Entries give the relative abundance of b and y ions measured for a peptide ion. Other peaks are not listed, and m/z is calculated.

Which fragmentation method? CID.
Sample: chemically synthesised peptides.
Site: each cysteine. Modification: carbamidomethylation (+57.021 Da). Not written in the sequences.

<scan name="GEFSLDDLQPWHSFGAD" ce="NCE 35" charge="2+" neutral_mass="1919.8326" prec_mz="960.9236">
<productMz>421.172 496.204 534.256 633.263 649.283 694.299 713.325 756.841 764.310 794.357 819.342 830.376 858.886 867.892 877.394 894.405 916.395 1005.452 1044.453 1157.537 1272.564 1288.584 1387.591 1425.643 1500.675 1512.675 1587.707 1659.744</productMz>
<int>1 1 1 6 2 1 2 1 4 3 4 11 4 7 17 34 100 32 8 6 6 3 8 2 2 2 1 2</int>
<assignment>"b4" "y5" "b5" "y6" "b6" "y12++" "b12++" "b13++" "b7" "y14++" "y7" "b14++" "b15++" "y15++" "b8" "b16++" "y8" "b9" "y9" "y10" "y11" "b11" "y12" "b12" "y13" "b13" "y14" "b14"</assignment>
</scan>

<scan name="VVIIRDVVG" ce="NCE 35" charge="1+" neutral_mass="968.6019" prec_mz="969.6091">
<productMz>312.228 425.312 545.304 581.413 658.388 696.440 771.472 795.509 894.577</productMz>
<int>4 3 4 27 3 89 8 24 100</int>
<assignment>"b3" "b4" "y5" "b5" "y6" "b6" "y7" "b7" "b8"</assignment>
</scan>

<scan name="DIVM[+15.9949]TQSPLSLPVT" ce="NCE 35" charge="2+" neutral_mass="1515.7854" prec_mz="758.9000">
<productMz>229.118 316.187 328.187 429.271 475.222 516.303 576.270 629.387 704.328 726.440 791.360 813.472 888.413 941.530 1001.497 1042.578 1088.529 1189.613 1201.613 1288.682 1298.666 1401.766</productMz>
<int>2 58 4 16 14 13 10 5 81 78 26 100 3 7 26 13 15 16 97 1 3 4</int>
<assignment>"b2" "y3" "b3" "y4" "b4" "y5" "b5" "y6" "b6" "y7" "b7" "y8" "b8" "y9" "b9" "y10" "b10" "y11" "b11" "y12" "b12" "y13"</assignment>
</scan>

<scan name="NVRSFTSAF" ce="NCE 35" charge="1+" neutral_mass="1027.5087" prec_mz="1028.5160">
<productMz>324.155 370.220 457.252 572.271 604.320 659.304 705.368 792.400 815.405 863.437 914.473</productMz>
<int>1 32 23 4 11 5 12 33 30 100 24</int>
<assignment>"y3" "b3" "b4" "y5" "b5" "y6" "b6" "b7" "y7" "b8" "y8"</assignment>
</scan>

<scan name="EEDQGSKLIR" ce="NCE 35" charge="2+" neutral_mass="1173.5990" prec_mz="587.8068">
<productMz>175.119 259.092 288.203 337.221 374.119 401.287 458.764 502.178 523.285 529.382 559.199 616.414 646.231 673.436 774.326 801.494 887.411 916.521 1000.495</productMz>
<int>9 3 19 3 3 100 72 2 25 17 2 17 2 63 2 23 3 19 10</int>
<assignment>"y1" "b2" "y2" "y6++" "b3" "y3" "y8++" "b4" "y9++" "y4" "b5" "y5" "b6" "y6" "b7" "y7" "b8" "y8" "b9"</assignment>
</scan>

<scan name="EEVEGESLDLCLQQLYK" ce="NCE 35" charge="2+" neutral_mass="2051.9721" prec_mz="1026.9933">
<productMz>310.176 358.161 423.260 487.203 533.292 544.225 551.319 673.268 679.377 690.863 755.385 760.300 783.895 792.461 848.417 873.384 897.951 952.492 962.472 988.411 1065.576 1101.495 1180.603 1261.525 1293.687 1374.609 1380.719 1502.668 1509.762 1566.783 1630.726 1695.826 1743.811 1906.874</productMz>
<int>9 2 14 5 7 3 27 10 26 1 2 7 5 39 15 16 12 100 6 25 46 19 95 11 31 12 71 16 9 27 13 8 18 11</int>
<assignment>"y2" "b3" "y3" "b4" "y8++" "b5" "y4" "b6" "y5" "y11++" "y12++" "b7" "y13++" "y6" "y14++" "b8" "y15++" "y7" "y16++" "b9" "y8" "b10" "y9" "b11" "y10" "b12" "y11" "b13" "y12" "y13" "b14" "y14" "b15" "b16"</assignment>
</scan>

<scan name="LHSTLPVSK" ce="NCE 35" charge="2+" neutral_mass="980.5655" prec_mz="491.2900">
<productMz>234.145 251.150 338.182 430.266 434.748 543.350 552.314 644.398 731.430 748.435 835.467</productMz>
<int>24 65 9 12 41 6 6 24 100 3 6</int>
<assignment>"y2" "b2" "b3" "y4" "y8++" "y5" "b5" "y6" "y7" "b7" "b8"</assignment>
</scan>

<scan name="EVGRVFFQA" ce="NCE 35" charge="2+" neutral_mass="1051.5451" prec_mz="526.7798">
<productMz>218.114 229.118 365.182 412.724 418.227 442.241 462.259 482.256 512.250 541.309 611.319 688.378 767.420 824.441 835.446</productMz>
<int>24 3 36 4 23 8 5 100 31 2 9 27 2 15 21</int>
<assignment>"y2" "b2" "y3" "y7++" "b7++" "b4" "y8++" "b8++" "y4" "b5" "y5" "b6" "y6" "y7" "b7"</assignment>
</scan>